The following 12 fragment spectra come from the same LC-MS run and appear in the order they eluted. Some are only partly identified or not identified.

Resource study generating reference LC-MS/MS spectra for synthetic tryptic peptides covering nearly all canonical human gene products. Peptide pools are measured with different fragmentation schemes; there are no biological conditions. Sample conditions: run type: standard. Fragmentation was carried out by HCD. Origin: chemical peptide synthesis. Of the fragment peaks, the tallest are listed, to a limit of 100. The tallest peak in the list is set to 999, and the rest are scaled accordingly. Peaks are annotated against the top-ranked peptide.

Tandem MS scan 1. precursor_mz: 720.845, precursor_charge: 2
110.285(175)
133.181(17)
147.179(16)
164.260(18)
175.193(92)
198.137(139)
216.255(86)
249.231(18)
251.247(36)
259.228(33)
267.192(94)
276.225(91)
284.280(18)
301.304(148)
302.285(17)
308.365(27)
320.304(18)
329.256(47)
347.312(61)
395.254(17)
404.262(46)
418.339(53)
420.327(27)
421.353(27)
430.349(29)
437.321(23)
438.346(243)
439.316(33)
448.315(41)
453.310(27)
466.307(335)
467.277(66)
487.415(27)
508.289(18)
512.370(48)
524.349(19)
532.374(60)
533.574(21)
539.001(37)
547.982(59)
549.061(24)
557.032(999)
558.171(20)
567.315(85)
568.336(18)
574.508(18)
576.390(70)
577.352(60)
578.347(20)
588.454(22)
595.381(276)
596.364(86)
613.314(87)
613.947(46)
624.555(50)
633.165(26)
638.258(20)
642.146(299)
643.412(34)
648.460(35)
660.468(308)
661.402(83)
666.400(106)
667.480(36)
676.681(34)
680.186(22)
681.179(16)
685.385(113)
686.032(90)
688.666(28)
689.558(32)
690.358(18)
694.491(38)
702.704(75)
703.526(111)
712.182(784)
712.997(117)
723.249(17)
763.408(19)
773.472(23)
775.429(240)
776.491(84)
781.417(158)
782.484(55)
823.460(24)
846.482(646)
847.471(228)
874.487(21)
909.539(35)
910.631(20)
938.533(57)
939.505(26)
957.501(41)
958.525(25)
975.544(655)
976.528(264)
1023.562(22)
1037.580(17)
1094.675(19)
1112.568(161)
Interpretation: ASGLHEADQNAATR
How sure: low

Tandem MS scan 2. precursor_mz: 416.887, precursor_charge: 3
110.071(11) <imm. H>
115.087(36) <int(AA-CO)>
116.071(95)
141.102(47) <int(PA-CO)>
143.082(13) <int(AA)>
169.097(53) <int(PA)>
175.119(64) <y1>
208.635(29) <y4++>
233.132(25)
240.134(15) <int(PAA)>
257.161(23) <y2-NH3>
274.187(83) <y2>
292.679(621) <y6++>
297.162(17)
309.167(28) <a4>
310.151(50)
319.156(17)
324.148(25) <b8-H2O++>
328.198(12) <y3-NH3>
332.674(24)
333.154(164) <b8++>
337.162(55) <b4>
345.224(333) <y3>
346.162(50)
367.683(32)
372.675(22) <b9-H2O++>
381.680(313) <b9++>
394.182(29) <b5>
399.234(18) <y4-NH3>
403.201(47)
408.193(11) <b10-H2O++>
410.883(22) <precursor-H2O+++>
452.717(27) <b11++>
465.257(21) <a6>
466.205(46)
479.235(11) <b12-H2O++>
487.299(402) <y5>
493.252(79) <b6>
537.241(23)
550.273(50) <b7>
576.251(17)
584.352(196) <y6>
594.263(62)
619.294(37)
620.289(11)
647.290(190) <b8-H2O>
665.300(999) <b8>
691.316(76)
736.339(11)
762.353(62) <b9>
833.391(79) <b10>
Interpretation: AGAHGVGDPAAAVR
How sure: high
Cleavages seen: 10 of 13

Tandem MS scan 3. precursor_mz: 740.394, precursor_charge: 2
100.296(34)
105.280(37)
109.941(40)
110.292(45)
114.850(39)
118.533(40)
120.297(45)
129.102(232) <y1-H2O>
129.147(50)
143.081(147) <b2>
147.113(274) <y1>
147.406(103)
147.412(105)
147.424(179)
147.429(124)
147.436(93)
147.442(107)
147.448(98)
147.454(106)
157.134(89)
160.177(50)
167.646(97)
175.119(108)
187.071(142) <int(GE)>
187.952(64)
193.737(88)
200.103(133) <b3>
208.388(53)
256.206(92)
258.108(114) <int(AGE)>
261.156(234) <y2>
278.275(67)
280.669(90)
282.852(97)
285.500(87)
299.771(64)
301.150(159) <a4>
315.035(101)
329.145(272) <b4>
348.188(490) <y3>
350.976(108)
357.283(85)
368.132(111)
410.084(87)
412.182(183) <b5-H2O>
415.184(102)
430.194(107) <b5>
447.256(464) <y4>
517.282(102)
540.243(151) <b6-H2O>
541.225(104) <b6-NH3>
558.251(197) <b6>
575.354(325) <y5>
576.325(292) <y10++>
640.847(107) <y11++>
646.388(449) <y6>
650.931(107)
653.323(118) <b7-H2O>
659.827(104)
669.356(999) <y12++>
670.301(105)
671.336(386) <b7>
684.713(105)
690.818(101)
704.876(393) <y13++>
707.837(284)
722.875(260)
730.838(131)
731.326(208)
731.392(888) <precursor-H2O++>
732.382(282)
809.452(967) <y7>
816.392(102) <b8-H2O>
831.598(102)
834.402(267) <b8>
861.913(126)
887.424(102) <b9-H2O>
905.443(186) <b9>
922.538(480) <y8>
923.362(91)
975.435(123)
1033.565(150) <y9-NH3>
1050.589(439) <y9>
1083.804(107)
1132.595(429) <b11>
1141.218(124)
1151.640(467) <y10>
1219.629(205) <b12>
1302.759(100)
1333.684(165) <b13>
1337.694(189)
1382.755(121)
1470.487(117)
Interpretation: AAGETQLYAKVSNK
How sure: high
Cleavages seen: 13 of 13

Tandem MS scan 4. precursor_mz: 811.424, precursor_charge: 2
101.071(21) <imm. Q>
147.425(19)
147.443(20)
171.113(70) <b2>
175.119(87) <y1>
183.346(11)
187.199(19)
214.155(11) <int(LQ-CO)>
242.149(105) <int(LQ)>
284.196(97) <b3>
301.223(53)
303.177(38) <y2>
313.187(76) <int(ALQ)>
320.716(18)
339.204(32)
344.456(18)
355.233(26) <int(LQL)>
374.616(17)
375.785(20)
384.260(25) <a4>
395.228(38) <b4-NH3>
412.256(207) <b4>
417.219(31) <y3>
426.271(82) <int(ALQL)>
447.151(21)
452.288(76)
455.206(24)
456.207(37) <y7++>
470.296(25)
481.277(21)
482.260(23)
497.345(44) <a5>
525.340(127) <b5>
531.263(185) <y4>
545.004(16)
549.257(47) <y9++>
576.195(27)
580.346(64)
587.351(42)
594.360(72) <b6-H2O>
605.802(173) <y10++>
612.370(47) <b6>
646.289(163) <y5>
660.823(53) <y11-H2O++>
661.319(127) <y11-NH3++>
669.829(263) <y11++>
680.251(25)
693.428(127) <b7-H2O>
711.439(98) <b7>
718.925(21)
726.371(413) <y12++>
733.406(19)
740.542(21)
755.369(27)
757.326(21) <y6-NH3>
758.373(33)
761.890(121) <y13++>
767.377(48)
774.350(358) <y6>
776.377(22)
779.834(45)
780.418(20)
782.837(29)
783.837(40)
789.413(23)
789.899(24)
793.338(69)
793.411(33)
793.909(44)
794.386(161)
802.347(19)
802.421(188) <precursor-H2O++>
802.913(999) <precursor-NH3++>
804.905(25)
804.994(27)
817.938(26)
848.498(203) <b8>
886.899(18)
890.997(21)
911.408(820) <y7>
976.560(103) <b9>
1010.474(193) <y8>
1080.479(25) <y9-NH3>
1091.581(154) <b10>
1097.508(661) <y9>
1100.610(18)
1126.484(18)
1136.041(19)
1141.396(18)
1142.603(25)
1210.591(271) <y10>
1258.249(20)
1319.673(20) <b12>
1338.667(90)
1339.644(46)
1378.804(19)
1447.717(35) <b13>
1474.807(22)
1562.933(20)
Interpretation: VALQLSVHQDNNQR
How sure: high
Cleavages seen: 13 of 13

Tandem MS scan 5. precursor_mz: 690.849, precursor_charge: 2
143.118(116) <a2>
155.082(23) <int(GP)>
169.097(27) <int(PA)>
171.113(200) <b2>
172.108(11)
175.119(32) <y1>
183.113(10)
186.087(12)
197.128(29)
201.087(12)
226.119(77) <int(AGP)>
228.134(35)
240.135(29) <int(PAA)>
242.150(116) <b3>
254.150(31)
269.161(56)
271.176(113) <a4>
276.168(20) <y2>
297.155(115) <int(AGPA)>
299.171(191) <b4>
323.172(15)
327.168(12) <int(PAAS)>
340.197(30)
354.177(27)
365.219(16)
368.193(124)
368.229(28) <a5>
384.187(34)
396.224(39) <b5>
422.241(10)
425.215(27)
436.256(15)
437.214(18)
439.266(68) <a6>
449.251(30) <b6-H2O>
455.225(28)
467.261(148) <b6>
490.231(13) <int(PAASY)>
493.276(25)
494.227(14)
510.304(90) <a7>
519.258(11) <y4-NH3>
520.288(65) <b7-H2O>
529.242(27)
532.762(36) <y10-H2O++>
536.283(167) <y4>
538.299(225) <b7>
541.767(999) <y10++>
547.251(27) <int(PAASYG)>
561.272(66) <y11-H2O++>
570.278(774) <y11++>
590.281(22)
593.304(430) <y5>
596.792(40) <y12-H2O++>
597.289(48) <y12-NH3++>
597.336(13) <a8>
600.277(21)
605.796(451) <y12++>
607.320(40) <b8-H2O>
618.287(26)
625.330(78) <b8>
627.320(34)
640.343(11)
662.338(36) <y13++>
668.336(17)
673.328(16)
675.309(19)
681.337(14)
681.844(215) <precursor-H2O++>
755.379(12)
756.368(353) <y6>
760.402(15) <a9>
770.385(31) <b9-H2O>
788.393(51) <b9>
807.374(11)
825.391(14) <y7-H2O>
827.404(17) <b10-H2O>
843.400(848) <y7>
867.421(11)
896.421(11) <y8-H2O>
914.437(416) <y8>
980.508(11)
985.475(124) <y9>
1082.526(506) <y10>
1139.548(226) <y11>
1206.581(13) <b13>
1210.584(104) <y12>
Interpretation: GLAGPAASYGPYTR
How sure: high
Cleavages seen: 12 of 13

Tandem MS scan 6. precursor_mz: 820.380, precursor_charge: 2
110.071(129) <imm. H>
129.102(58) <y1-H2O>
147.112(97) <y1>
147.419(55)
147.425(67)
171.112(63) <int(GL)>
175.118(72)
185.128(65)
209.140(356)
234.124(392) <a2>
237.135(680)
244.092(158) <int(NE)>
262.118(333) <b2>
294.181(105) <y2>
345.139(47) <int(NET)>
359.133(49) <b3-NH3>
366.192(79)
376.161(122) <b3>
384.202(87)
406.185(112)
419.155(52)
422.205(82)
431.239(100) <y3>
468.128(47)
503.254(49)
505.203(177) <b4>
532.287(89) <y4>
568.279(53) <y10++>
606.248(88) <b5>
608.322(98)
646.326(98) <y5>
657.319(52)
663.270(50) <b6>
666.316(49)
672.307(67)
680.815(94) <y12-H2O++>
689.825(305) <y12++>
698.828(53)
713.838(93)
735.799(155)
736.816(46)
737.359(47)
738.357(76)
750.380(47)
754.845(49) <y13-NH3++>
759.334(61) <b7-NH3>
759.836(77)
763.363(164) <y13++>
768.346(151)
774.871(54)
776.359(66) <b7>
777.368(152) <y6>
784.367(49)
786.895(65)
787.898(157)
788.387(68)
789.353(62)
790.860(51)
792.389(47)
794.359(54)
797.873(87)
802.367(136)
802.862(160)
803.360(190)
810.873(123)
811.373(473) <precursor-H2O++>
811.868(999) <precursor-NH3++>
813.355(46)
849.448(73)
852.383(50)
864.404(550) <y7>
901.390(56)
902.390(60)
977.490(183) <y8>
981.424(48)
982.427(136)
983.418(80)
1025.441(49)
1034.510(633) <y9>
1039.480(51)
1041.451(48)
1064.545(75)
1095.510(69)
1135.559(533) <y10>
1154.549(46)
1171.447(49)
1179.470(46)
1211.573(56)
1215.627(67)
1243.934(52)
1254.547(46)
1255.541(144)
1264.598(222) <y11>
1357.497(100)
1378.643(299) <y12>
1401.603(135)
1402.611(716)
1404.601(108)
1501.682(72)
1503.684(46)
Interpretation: NFNETGLSMNTHFK
How sure: high
Cleavages seen: 13 of 13

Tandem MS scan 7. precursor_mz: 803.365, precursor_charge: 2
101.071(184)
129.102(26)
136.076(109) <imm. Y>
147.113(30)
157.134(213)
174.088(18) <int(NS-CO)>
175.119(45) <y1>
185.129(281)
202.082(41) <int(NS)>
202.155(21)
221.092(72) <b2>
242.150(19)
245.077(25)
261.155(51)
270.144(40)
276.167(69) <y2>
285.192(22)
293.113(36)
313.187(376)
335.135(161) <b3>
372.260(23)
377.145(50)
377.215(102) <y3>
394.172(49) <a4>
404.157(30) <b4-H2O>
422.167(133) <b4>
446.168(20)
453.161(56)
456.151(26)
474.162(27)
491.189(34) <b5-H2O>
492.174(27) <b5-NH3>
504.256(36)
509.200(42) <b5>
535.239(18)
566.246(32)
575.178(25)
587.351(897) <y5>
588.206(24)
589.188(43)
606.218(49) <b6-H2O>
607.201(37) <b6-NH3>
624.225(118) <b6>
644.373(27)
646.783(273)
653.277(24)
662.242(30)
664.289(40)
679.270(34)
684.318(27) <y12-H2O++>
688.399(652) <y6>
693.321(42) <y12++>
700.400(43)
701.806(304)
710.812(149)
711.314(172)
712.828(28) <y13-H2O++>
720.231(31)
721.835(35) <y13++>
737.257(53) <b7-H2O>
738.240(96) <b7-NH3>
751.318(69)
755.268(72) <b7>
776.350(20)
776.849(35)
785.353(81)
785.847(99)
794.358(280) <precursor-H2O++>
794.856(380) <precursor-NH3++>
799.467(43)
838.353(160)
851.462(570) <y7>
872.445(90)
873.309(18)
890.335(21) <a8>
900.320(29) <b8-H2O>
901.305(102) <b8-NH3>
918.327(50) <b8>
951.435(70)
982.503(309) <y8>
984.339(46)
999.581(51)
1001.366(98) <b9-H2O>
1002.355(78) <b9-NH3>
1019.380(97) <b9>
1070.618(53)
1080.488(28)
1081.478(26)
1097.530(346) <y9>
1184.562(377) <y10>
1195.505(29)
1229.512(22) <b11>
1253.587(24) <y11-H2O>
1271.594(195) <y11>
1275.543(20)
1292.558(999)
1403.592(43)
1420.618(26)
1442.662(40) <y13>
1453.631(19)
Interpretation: YGNSSDMYTPLTTR
How sure: high
Cleavages seen: 12 of 13

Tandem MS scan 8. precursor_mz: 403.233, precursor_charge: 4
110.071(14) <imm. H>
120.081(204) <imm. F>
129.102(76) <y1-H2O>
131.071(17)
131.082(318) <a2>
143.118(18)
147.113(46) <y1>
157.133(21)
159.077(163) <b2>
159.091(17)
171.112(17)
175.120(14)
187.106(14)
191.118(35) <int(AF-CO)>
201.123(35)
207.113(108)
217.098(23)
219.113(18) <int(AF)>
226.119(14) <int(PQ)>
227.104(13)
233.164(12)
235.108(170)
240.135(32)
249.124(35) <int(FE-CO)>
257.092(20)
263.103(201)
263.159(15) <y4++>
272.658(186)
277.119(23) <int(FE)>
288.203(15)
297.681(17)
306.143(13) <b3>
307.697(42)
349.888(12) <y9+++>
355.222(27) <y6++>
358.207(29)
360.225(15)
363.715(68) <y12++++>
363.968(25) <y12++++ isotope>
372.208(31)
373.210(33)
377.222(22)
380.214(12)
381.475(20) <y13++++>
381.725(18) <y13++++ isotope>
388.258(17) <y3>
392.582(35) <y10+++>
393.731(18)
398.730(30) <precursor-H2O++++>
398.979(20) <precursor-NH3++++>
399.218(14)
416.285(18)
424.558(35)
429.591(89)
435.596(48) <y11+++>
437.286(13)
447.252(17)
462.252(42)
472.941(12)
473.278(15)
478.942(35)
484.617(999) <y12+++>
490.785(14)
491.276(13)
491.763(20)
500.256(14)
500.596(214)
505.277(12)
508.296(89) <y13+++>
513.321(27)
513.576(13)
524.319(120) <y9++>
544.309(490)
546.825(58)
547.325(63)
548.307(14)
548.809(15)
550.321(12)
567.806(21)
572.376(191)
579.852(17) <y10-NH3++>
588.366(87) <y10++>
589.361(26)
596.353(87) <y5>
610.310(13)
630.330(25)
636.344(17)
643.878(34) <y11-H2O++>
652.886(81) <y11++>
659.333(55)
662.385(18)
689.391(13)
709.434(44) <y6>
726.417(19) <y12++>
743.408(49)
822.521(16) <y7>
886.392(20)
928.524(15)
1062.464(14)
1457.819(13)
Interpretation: SAFEKPQIIAHIQK
How sure: high
Cleavages seen: 11 of 13

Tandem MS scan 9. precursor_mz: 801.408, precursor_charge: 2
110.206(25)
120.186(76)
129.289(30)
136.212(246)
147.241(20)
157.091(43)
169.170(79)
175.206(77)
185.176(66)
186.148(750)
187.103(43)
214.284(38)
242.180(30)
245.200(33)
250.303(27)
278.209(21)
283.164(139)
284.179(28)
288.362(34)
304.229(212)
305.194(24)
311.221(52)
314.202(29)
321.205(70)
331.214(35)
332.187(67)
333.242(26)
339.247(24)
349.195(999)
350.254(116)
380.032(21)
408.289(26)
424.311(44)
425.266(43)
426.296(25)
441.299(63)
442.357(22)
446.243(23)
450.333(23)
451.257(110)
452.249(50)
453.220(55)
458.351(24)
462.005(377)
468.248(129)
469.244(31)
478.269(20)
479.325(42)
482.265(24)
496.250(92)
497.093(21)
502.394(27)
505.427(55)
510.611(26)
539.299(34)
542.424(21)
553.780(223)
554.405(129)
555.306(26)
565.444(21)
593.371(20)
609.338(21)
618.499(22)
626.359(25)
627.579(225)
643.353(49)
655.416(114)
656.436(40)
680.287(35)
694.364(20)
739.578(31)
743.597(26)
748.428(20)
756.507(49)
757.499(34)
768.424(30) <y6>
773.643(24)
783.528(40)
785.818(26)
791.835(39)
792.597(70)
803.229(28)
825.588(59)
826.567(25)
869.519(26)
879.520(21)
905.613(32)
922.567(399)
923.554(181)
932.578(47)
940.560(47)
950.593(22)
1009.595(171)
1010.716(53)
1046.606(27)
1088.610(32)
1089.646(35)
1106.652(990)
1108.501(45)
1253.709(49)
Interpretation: ANYFPSPGITLHER
How sure: low

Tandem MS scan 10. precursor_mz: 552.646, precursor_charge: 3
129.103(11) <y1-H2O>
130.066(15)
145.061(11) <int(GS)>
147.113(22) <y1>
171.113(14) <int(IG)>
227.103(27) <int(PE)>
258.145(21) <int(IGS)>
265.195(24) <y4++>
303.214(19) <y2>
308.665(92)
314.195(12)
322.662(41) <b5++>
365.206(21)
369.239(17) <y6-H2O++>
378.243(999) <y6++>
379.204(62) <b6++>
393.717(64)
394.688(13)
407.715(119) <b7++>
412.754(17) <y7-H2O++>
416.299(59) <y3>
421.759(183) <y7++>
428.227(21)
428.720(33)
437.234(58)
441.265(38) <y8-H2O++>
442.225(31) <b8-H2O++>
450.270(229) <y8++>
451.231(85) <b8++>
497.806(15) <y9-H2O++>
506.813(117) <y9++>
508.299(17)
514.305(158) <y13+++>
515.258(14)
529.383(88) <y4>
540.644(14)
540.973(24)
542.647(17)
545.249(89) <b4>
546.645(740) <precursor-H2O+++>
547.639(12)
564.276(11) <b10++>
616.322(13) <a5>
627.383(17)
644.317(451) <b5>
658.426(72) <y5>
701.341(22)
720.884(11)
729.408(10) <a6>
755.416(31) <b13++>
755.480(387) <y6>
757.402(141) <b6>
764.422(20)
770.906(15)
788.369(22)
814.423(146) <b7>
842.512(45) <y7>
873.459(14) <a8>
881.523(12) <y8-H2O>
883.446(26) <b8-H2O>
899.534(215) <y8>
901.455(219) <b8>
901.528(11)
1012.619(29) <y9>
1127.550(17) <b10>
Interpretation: DRSWVIGSPEILRK
How sure: high
Cleavages seen: 11 of 13

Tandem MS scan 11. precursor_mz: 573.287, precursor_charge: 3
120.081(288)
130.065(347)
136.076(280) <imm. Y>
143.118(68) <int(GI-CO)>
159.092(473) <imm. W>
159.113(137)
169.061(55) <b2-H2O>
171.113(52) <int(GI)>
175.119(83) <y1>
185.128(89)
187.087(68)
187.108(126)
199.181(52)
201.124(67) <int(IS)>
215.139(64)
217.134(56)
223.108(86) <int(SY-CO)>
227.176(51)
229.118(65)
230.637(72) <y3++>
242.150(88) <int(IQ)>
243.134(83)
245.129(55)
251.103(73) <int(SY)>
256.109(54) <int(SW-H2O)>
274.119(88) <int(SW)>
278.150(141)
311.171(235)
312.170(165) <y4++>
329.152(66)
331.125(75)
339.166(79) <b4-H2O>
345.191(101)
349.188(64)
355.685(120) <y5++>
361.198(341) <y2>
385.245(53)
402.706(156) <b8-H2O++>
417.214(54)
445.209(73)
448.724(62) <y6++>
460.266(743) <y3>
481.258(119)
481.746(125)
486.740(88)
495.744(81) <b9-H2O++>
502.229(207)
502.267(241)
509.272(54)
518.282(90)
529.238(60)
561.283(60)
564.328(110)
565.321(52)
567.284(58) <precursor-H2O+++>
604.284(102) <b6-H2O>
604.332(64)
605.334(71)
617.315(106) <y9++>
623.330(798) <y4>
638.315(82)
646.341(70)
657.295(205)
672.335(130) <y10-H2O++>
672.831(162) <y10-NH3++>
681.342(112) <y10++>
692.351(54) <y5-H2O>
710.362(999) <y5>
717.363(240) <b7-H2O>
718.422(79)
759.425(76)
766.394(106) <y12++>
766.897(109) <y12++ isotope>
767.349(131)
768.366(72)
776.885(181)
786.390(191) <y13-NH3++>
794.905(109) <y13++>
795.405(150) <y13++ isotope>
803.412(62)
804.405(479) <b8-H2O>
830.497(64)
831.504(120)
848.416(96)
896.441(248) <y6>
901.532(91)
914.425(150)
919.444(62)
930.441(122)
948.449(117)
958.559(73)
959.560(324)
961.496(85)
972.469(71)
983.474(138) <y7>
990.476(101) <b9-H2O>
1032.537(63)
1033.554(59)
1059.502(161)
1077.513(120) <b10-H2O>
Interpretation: EGGIQHISWSYVWR
How sure: high
Cleavages seen: 11 of 13

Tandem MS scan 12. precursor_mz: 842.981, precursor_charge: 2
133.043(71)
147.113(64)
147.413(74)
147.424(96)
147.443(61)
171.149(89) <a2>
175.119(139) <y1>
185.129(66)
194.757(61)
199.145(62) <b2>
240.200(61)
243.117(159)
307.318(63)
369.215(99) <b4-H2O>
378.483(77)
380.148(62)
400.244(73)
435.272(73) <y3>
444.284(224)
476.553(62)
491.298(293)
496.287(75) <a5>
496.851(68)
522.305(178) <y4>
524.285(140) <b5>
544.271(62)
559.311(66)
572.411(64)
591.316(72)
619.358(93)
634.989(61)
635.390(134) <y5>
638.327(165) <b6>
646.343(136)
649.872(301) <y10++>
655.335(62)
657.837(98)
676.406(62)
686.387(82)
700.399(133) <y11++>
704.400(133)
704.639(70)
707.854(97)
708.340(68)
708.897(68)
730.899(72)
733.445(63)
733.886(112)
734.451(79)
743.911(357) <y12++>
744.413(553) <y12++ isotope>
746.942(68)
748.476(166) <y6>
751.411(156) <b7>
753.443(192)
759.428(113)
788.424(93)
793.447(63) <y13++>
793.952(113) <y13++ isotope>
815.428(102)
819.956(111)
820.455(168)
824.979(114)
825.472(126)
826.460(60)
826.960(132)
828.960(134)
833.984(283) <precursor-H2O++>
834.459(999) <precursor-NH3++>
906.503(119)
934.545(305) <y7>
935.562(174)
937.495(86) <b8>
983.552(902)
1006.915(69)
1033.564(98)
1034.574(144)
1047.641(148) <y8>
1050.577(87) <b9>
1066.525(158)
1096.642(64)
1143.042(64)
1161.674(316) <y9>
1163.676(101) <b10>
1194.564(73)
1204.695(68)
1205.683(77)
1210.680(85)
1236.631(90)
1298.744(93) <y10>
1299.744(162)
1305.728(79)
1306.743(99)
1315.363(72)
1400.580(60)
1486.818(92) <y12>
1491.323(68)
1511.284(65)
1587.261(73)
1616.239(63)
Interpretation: VVSTHNLWLLSFLR
How sure: high
Cleavages seen: 12 of 13